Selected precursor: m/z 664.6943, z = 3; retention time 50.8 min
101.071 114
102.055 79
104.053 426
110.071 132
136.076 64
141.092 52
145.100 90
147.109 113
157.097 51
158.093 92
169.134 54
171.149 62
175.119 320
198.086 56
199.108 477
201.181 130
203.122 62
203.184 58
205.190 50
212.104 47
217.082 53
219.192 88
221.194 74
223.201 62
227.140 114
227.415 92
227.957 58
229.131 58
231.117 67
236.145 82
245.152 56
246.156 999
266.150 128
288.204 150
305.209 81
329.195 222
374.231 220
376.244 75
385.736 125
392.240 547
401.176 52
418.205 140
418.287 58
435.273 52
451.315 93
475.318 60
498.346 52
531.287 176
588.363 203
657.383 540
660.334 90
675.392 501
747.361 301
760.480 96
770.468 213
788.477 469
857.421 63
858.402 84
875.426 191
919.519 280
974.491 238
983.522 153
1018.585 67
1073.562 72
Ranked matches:
1. [iTRAQ8plex]-SPVSIMVVQSEIGDAR, 99%
Modified residues: an iTRAQ 8-plex tag on the N-terminus
Molecular formula: C78[13C]7H146N23[15N]O28S
Calculated mass: 1991.0664 Da
Error: -2.7 ppm
Explained intensity: 65%
Bond coverage: 13 of 15
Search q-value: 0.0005
Cleavage: one end was not made by the enzyme
Order not fixed by the main ion series: P2-V3, G13-D14
Peaks accounted for:
101.071 → Q immonium
102.055 → E immonium
104.053 → M immonium
158.093 → y1-NH3
175.119 → y1
203.122 → int. MV-CO
217.082 → int. SE
229.131 → y2-NH3
231.117 → int. MV
246.156 → y2
266.150 → y5²⁺
392.240 → b1
401.176 → y4-NH3
418.205 → y4
531.287 → y5
588.363 → b3
657.383 → b4-H2O
660.334 → y6
675.392 → b4
747.361 → y7
770.468 → b5-H2O
788.477 → b5
857.421 → y8-H2O
858.402 → y8-NH3
875.426 → y8
919.519 → b6
974.491 → y9
1018.585 → b7
1073.562 → y10

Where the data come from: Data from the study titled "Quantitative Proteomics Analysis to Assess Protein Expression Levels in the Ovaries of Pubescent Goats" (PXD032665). Species: Capra hircus. Sample conditions: strain: Anhui white goat; material: ovary; itraq mix: prepubertal and pubertal ovaries. Proteolytic enzyme: trypsin. Mass spectrometer: Q Exactive HF.